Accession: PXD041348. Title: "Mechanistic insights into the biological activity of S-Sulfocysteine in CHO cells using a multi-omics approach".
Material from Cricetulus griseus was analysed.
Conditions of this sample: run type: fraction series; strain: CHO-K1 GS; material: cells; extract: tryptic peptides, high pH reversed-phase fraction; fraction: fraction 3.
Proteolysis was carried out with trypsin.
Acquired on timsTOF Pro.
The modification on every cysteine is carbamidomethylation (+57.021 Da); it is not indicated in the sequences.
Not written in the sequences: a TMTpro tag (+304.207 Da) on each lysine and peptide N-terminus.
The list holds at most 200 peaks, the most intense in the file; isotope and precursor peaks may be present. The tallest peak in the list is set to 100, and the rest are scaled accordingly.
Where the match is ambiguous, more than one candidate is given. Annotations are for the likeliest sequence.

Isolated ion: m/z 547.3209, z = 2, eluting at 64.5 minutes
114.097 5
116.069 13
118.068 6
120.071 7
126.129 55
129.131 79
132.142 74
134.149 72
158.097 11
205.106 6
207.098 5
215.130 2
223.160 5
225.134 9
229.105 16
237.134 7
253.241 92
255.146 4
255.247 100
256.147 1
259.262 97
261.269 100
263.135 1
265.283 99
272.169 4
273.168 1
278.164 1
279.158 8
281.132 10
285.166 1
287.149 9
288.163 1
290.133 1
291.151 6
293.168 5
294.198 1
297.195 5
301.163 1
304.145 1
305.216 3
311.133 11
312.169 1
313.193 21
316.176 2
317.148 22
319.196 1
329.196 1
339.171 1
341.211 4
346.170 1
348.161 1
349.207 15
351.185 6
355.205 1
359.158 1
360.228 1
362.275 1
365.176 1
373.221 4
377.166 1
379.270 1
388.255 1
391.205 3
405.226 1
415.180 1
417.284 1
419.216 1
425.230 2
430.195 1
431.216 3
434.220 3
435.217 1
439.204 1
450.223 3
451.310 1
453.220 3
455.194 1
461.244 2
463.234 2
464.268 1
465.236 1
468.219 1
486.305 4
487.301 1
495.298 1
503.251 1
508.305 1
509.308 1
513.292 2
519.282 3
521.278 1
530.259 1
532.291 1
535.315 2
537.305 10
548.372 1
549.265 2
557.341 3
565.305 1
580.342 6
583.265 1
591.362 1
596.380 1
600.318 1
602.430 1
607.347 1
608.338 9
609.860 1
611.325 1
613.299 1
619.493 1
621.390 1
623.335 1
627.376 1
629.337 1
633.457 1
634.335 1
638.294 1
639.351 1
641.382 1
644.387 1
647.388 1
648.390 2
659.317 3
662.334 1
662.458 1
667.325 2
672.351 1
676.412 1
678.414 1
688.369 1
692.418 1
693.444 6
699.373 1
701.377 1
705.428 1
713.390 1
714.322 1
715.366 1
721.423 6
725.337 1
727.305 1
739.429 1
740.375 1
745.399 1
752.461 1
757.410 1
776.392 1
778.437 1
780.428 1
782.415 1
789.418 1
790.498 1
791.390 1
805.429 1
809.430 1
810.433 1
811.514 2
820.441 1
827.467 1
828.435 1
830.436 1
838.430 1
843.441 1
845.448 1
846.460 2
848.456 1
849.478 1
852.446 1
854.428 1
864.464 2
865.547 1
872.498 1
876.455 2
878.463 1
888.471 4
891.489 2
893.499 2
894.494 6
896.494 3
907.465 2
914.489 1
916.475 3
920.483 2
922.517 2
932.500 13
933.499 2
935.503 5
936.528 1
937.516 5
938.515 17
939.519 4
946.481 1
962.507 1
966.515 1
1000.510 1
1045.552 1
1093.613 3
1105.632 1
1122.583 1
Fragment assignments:
272.169  y2
373.221  y3
486.305  y4
557.341  y5
688.369  y6
537.305  b2
608.338  b3
721.423  b4
255.146  y2-17
355.205  y3-18
519.282  b2-18
580.342  a3
305.216  tag ion
126.129  reporter
129.131  reporter
132.142  reporter
134.149  reporter
256.147  y2-17 M+1
Best match: TMAITPR
Match probability: 90%
Mods: only the fixed ones
Elemental formula: C41[13C]7H85N11[15N]2O13S
Monoisotopic mass: 1092.6286 Da
Intensity explained: 27%
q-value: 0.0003